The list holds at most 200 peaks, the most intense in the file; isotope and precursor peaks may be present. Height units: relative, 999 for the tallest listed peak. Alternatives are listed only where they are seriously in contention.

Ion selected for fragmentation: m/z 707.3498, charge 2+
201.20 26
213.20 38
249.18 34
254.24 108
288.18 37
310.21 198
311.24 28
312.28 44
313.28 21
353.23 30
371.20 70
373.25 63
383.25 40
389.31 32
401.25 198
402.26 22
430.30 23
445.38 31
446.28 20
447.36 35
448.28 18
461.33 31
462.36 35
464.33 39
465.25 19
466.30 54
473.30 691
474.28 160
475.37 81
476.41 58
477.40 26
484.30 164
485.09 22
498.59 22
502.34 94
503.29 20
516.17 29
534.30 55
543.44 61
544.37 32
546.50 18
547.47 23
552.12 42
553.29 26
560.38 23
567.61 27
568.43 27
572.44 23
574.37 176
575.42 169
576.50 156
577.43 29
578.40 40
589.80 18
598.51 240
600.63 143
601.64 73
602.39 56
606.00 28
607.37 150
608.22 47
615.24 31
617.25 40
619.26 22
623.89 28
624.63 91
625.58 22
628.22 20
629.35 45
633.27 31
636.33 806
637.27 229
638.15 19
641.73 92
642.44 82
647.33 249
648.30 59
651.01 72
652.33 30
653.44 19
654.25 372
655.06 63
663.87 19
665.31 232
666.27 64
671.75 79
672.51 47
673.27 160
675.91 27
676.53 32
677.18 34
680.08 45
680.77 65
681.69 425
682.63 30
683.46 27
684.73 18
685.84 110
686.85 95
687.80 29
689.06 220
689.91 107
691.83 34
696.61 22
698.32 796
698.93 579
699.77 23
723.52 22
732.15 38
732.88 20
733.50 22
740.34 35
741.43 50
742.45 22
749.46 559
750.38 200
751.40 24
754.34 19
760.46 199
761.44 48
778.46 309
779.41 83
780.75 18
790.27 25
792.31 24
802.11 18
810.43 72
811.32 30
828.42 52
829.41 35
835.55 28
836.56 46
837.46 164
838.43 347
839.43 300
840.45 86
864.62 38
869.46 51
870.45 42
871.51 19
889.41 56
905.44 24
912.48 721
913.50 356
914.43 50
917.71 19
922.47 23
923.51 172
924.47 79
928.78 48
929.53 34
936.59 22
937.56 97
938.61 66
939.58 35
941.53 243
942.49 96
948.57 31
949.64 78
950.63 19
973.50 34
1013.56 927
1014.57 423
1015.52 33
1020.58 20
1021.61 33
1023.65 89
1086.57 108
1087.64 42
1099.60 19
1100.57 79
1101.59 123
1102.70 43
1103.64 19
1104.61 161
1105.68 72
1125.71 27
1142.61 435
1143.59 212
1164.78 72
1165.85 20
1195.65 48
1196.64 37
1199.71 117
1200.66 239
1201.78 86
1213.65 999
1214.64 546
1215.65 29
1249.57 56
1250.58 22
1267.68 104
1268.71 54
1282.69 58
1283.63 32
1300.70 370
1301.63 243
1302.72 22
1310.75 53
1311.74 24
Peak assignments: b2 201.20 | b3-H2O 254.24 | y2 310.21 | a4 373.25 | b4-H2O 383.25 | b4 401.25 | b4 M+1 402.26 | y3 473.30 | y3 M+1 474.28 | b5-H2O 484.30 | b5 502.34 | b5 M+1 503.29 | y9-H2O²⁺ 598.51 | y9²⁺ 607.37 | y4 636.33 | y4 M+1 637.27 | b6-H2O 647.33 | b6-H2O M+1 648.30 | b6 665.31 | b6 M+1 666.27 | parent-H2O²⁺ 698.32 | y5 749.46 | y5 M+1 750.38 | b7-H2O 760.46 | b7-H2O M+1 761.44 | b7 778.46 | b7 M+1 779.41 | y6 912.48 | y6 M+1 913.50 | b8-H2O 923.51 | b8-H2O M+1 924.47 | b8 941.53 | b8 M+1 942.49 | y7 1013.56 | y7 M+1 1014.57 | b9-H2O 1086.57 | b9-H2O M+1 1087.64 | b9 1104.61 | b9 M+1 1105.68 | y8 1142.61 | y8 M+1 1143.59 | y9-H2O 1195.65 | y9 1213.65 | y9 M+1 1214.64 | b10 1267.68 | b10 M+1 1268.71 | y10-H2O 1282.69 | y10 1300.70 | y10 M+1 1301.63
Putative peptide: ISAETYLYYYK
How sure: very high, 99%
Formula: C69H96N12O20
Calculated mass: 1412.6864 Da
Share of listed intensity explained: 58%
Backbone bonds with an ion: 10 of 10
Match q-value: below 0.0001
Neutral mass: 1412.685 Da
Order not fixed by the main ion series: none

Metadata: The specimen is from Eubacterium limosum. Sample details: strain: ATCC 8486; material: cells; medium: defined medium with 50 mM proline betaine; treatment: growth substrate proline betaine. Enzymatic digestion was performed using trypsin. The experiment used Orbitrap Fusion as its mass spectrometer. The fragment scans are low resolution (about ±0.5 m/z).